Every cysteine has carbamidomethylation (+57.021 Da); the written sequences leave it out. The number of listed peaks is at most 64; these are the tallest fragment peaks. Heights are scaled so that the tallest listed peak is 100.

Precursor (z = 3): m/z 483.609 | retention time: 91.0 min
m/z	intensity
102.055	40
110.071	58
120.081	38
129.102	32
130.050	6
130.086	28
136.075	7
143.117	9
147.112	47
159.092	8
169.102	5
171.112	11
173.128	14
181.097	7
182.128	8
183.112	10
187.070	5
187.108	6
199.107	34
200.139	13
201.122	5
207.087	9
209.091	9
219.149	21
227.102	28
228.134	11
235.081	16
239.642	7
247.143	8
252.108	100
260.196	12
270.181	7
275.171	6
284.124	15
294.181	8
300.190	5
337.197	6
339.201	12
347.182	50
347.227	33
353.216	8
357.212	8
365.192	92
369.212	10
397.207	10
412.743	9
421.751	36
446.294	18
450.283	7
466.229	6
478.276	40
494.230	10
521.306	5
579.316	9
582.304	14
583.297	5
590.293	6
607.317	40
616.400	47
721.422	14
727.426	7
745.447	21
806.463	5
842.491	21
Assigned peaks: 102.055 -> immonium E, 110.071 -> immonium H, 129.102 -> y1-H2O+, 130.086 -> y1-NH3+, 143.117 -> int. GL-CO, 147.112 -> y1+, 171.112 -> int. GL, 173.128 -> int. SI-CO, 183.112 -> int. SI-H2O, 187.070 -> int. EG, 187.108 -> int. VS, 199.107 -> int. EP-CO, 200.139 -> int. NI-CO, 201.122 -> int. SI, 209.091 -> int. EP-H2O, 227.102 -> int. EP, 228.134 -> int. NI, 235.081 -> b2-NH3+, 239.642 -> b4++, 252.108 -> b2+, 260.196 -> y2+, 270.181 -> int. GLV, 284.124 -> int. PEG, 300.190 -> y6-NH3++, 337.197 -> a3+, 347.182 -> b3-H2O+, 347.227 -> y3+, 357.212 -> int. GLVS, 365.192 -> b3+, 397.207 -> int. PEGL, 412.743 -> y8-H2O++, 421.751 -> y8++, 446.294 -> y4+, 450.283 -> a4+, 478.276 -> b4+, 590.293 -> b5-NH3+, 607.317 -> b5+, 616.400 -> y6+, 727.426 -> y7-H2O+, 745.447 -> y7+, 842.491 -> y8+
Peptide call: HNILEPEGLVSIK 99%
PTMs: none; Intensity explained: 81%; Backbone bonds with an ion: 10 of 12; Protein: Acetyl-CoA carboxylase (DASC09_011690, A0AAV5QGQ6); Neutral mass: 1447.805 Da; Order not fixed by the main ion series: H1-N2, G8-L9

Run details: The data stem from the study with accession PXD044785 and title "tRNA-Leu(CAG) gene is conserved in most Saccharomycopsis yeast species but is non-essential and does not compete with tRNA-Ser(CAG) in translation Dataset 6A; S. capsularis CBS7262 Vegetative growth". Source organism: Saccharomycopsis capsularis. Recorded for this sample: strain: CBS7262; material: cells; time: vegetative growth, 3 days; medium: YPD agar. Protein digestion was performed with trypsin. The peptide ions were fragmented by HCD; the mass spectrometer was Q Exactive.